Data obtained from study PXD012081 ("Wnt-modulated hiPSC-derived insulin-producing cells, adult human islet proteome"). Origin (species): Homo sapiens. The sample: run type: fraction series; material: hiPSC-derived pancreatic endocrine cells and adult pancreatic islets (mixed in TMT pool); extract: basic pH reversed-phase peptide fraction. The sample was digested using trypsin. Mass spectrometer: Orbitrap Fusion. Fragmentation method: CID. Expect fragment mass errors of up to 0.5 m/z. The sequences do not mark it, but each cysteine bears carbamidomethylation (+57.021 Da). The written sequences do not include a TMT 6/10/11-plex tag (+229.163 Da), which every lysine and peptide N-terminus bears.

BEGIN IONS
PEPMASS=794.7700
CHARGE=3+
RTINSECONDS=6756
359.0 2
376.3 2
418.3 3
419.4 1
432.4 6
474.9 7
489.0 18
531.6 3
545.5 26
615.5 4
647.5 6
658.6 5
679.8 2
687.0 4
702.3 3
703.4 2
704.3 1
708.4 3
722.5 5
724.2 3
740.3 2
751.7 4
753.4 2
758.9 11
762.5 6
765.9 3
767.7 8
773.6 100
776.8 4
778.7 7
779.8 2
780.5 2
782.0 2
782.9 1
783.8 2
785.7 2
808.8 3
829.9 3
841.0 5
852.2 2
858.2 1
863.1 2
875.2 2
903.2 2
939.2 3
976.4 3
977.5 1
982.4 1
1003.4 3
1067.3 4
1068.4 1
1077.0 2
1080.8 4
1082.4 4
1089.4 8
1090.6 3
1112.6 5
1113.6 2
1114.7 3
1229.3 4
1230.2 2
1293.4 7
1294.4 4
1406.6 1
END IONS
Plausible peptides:
  EKFILPEGASQGM(ox)TPFR | firm, 99%
Calculated monoisotopic mass: 2381.2819 Da | Precursor mass error: +2.6 ppm | Matched intensity: 28% | Backbone bonds with an ion: 7 of 16 | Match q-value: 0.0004 | Measured neutral mass: 2381.288 Da
Fragment matches:
ion	m/z
b5²⁺	545.5
b4²⁺	489.0
b5	1089.4
y12	1293.4
b9²⁺	722.5
b8²⁺	687.0
y10	1067.3
y12 13C	1294.4
b10²⁺	765.9
y8	939.2
b5 13C	1090.6
b4	976.4
b11²⁺	829.9
y6	724.2
y7	852.2
y13	1406.6
b4 13C	977.5
y10 13C	1068.4